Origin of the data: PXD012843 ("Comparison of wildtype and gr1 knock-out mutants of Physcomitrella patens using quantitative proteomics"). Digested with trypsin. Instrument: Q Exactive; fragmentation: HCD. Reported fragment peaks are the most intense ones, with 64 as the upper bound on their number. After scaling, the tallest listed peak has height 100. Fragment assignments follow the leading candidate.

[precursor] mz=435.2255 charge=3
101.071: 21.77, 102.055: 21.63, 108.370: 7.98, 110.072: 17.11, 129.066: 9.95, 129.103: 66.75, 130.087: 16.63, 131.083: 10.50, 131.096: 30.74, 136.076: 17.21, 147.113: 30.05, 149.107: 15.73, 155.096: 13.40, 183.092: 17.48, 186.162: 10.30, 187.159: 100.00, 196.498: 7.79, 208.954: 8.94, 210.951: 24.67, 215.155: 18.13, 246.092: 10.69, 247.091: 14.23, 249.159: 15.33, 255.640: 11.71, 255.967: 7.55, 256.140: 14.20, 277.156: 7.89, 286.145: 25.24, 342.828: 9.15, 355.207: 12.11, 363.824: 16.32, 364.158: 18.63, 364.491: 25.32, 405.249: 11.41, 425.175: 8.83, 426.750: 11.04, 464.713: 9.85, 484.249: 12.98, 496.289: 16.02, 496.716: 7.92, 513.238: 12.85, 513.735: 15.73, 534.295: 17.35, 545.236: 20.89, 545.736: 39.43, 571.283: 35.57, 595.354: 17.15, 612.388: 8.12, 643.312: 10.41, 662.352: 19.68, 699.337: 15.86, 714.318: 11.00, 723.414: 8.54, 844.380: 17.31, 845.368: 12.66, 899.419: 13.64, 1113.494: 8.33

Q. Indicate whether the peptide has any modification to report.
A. No, nothing to report.

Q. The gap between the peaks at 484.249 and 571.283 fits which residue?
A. That is a gap of 87.034, so it matches serine (S) (residue mass 87.032).

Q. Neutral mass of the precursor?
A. From (m/z − 1.00728) × 3 we get 1302.655 Da.

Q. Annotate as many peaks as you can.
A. 147.113 y1 +K; 355.207 y3 +HA; 484.249 y4 +E; 571.283 y5 +S; 286.145 y5^2; 699.337 y7 +GA; 899.419 y9 +EA; 405.249 b3 +KYI; 534.295 b4 +E; 662.352 b6 +AG; 129.103 y1-H2O; 130.087 y1-NH3; 425.175 internal-ASEH; 102.055 immonium E; 110.072 immonium H; 136.076 immonium Y

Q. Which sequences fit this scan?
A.
#1 KYIEAGASEHAK (confidence 0.99)

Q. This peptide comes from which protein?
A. H(+)-exporting diphosphatase (LOC112284687, A0A7I4BQI3), residues 689 to 700 (shared; other genes: 3).

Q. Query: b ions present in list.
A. b3, b4 and b6.

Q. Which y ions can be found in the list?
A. y1, y3, y4, y5, y7 and y9.